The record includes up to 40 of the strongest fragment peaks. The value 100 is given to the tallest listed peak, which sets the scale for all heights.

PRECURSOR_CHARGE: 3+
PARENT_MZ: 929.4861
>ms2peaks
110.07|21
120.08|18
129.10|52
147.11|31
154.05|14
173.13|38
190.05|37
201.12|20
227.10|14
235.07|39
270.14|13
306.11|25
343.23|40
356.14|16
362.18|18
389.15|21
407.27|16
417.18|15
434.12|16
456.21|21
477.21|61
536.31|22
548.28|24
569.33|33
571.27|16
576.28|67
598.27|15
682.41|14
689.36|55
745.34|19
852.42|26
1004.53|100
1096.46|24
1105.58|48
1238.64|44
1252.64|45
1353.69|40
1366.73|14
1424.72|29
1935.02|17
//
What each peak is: Imm-H = 110.07 | y(1)-H2O+ = 129.10 | y(1)+ = 147.11 | y(3)+ = 343.23 | b(3)+ = 362.18 | internal-PTQE = 456.21 | b(4)+ = 477.21 | a(5)+ = 548.28 | y(5)+ = 569.33 | b(5)+ = 576.28 | y(6)+ = 682.41 | b(6)+ = 689.36 | b(7)+ = 852.42 | y(11)+ = 1238.64 | y(12)+ = 1366.73 | y(17)+ = 1935.02
Match: (pyro)-QLHDVLYPTQEIKPVNMDIPEPVK - 90%
Formula: C127H200N30O38S | Error: +0.1 ppm | Cleavages seen: 11 of 23 | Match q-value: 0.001 | Residues whose order the peaks leave open: Q1-H3, P8-I12, P14-D18, P20-E21, P22-V23

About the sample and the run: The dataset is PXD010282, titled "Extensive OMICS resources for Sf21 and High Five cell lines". Species in the dataset: Spodoptera frugiperda and Trichoplusia ni. Sample conditions: strain: Sf21; material: cells; extract: tryptic peptides, high pH reversed-phase prefractionated; method: MaxQuant Andromeda peak list, HCD FTMS. Protease for the digest: trypsin. Where isotope peaks gave a fragment's charge, it was converted to its singly charged m/z.